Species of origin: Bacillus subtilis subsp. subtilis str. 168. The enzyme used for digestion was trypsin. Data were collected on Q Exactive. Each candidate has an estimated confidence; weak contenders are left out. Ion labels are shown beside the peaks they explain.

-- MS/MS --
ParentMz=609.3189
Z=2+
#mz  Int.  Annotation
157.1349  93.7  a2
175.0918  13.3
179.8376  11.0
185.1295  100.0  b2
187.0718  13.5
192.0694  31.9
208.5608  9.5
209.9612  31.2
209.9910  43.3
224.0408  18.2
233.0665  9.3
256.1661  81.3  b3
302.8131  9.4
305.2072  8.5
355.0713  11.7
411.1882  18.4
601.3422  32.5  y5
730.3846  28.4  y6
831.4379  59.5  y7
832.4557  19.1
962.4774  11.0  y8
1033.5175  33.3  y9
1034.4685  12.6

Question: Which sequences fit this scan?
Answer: LAAMTEALNQR [almost certain, 99%]

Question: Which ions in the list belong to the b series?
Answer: b2 and b3.

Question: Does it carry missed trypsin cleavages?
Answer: No missed cleavages.

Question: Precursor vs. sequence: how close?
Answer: From the calculated m/z, 609.3190, an error of -0.1 ppm follows.

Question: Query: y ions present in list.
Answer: y5, y6, y7, y8 and y9.